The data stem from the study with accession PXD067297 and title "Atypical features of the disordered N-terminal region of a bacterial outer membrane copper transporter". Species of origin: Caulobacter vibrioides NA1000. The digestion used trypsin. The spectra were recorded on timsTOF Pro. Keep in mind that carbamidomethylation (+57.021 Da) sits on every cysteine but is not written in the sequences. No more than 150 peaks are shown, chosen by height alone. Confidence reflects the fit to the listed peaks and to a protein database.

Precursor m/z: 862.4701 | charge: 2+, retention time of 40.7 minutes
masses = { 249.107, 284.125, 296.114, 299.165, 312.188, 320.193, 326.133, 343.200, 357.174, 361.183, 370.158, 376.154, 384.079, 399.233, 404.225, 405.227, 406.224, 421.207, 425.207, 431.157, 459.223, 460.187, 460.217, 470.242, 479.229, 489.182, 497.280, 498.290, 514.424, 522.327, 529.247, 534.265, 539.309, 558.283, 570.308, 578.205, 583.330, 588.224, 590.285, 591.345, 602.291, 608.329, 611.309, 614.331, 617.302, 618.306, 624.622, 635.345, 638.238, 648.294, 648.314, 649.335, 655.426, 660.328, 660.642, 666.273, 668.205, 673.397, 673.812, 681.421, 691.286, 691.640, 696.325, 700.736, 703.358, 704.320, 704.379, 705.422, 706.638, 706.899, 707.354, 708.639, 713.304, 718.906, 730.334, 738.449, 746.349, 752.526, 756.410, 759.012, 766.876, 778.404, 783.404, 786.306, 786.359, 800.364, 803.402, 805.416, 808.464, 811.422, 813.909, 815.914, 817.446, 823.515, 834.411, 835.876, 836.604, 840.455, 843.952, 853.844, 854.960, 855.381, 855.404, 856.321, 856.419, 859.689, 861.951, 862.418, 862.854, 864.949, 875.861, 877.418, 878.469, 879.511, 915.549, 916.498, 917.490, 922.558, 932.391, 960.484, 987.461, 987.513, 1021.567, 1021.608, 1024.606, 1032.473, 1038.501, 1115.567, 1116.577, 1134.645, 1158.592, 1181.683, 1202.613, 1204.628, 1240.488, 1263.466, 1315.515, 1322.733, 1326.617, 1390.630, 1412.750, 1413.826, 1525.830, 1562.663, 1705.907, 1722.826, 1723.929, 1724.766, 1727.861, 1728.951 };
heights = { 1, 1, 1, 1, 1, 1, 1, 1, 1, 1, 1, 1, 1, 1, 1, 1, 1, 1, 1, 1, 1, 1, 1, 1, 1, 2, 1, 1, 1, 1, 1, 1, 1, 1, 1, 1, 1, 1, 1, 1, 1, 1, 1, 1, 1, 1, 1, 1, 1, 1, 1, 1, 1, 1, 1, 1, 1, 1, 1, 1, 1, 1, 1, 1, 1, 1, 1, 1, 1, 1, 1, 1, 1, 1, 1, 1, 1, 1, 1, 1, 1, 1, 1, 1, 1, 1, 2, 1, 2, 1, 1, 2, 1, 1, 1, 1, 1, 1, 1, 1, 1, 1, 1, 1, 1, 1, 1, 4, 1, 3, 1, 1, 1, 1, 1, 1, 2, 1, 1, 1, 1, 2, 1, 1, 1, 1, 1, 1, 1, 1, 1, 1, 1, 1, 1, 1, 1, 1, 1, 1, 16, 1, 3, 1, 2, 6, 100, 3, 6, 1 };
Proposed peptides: {"TPLPLSQAIVNADGTAR": "90%"}
PTMs: none
Formula: C74H126N22O25
Theoretical neutral mass: 1722.9264 Da
Bonds covered: 9 of 16
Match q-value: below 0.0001
Protein match: Xaa-pro aminopeptidase (CCNA_01593, A0A0H3C8H0)
Location: 220-236
Order taken from the database: T1-P2, P4-L5, V10-N11, A12-D13, G14-R17
Peak identities: b3 312.188, y4 404.225, b5 522.327, y6 590.285, b6-H2O 591.345, y8 803.402, b8 808.464, y9 916.498, y10 987.513, y11 1115.567, y11 isotope 1116.577, b11 1134.645, y12 1202.613, y14 1412.750, y15 1525.830, parent 1723.929